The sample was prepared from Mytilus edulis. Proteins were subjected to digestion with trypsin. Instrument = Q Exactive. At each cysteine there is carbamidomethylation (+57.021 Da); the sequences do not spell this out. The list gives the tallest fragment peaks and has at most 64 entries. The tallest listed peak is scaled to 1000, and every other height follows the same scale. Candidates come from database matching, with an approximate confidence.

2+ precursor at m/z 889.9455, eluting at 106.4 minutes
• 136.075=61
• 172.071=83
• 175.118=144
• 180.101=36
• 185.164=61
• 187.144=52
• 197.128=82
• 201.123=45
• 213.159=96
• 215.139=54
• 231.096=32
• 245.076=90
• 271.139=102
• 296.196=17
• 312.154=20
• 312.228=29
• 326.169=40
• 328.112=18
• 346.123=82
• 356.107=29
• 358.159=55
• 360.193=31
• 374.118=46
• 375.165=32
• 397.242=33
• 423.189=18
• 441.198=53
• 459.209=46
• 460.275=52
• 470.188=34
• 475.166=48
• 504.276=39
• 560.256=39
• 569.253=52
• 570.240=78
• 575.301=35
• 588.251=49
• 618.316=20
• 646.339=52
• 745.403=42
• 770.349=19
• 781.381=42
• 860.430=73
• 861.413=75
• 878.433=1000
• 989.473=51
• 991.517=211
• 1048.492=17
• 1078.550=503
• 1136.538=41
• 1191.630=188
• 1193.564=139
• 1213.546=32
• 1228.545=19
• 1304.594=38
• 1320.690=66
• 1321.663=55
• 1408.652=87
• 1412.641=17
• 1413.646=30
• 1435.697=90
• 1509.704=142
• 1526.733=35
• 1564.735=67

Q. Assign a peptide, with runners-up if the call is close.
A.
1. LTEDELSLPYNTLDR	0.99

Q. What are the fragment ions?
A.
mz,ion
136.075,Y immonium
175.118,y1
187.144,a2
197.128,b2-H2O
201.123,int(LS)
215.139,b2
231.096,int(TE)
245.076,int(ED)
326.169,b3-H2O
328.112,int(TED-H2O)
346.123,int(TED)
356.107,int(EDE-H2O)
358.159,int(DEL)
374.118,int(EDE)
375.165,int(PYN)
441.198,b4-H2O
459.209,b4
475.166,int(TEDE)
504.276,y4
560.256,a5
570.240,b5-H2O
588.251,b5
618.316,y5
770.349,b7-H2O
781.381,y6
860.430,y7-H2O
861.413,y7-NH3
878.433,y7
991.517,y8
1078.550,y9
1191.630,y10
1320.690,y11
1435.697,y12
1564.735,y13